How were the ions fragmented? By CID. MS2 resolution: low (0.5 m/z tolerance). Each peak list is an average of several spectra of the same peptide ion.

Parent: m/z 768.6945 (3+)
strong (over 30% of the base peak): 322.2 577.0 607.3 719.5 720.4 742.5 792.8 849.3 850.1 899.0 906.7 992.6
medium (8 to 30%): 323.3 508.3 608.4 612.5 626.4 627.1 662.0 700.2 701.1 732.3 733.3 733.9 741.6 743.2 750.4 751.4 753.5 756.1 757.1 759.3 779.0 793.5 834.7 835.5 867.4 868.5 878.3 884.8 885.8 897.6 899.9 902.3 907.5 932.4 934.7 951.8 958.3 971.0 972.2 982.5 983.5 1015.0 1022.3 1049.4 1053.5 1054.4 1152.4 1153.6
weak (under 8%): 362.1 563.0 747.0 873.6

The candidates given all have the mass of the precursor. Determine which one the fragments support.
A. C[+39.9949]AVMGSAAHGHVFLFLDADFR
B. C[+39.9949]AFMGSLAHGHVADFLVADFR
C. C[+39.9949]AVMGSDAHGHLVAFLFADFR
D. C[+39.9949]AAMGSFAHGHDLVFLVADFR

The answer is B, C[+39.9949]AFMGSLAHGHVADFLVADFR. Match counts for b and y ions: 6 for A, 25 for B, 5 for C and 11 for D.

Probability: 0.99
Interpreted peaks:
y2	322.2
y5	607.3
y6	720.4
y7	867.4
y8	982.5
y9	1053.5
y13 2+	742.5
y15 2+	834.7
y17 2+	906.7
y18 2+	972.2
b3	362.1
b7	750.4
b9	958.3
b11	1152.4
b12 2+	626.4
b14 2+	719.5
b15 2+	792.8
b16 2+	849.3
b17 2+	899.0
b18 2+	934.7
b7-H2O	732.3
y4 or b10 2+	508.3
y10 2+ or b11 2+	577.0
y5 13C	608.4
y7 13C	868.5
y9 13C	1054.4
b11 13C	1153.6